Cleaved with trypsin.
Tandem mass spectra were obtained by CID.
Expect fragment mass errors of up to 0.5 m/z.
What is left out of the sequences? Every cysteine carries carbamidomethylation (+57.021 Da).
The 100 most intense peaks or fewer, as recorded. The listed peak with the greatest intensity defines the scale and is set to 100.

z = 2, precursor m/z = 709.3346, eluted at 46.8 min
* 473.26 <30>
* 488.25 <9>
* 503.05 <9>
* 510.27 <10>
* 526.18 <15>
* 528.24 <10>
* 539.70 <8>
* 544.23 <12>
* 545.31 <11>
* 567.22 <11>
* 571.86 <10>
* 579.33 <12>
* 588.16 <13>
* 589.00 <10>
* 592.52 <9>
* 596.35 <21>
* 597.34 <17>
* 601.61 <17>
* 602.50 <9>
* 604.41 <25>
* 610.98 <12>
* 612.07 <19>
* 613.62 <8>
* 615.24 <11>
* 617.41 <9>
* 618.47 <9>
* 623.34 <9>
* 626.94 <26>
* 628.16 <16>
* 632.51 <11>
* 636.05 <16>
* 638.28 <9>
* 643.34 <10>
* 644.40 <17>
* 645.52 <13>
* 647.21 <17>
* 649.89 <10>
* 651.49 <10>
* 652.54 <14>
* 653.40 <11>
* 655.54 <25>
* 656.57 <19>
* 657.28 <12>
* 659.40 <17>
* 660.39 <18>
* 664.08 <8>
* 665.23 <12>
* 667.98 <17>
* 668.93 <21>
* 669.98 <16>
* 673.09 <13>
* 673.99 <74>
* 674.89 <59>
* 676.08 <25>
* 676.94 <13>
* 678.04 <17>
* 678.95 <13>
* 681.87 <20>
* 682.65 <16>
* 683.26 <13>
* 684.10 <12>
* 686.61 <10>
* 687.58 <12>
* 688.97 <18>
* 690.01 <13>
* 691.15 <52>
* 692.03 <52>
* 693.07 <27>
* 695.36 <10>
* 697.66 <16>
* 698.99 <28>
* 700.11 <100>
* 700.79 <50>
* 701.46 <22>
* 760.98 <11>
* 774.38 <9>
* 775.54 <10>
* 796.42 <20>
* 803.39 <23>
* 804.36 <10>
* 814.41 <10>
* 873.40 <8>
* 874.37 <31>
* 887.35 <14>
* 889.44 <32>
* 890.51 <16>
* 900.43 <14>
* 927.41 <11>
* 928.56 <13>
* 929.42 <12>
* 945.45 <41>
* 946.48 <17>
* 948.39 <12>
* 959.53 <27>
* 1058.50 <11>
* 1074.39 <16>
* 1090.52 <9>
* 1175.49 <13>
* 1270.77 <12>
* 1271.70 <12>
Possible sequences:
* ELTEAAQAMYYK, 99%
Mods: none; Chemical formula: C63H96N14O21S; Mass error: -3.4 ppm; Matched intensity: 21%; Cleavages seen: 5 of 11; Observed mass: 1416.655 Da; Stretches of unproven order: E1-L2, T3-E4, Q7-A8, M9-K12
Assignments: {"700.11": "precursor-18^2+", "945.45": "y8", "874.37": "y7", "473.26": "y3 or b4", "604.41": "y4", "803.39": "y6", "796.42": "b8-18", "946.48": "y8 isotope", "526.18": "b5-18", "1175.49": "y10", "657.28": "y5-18", "544.23": "b5", "615.24": "b6", "804.36": "y6 isotope", "814.41": "b8", "1090.52": "b10-18"}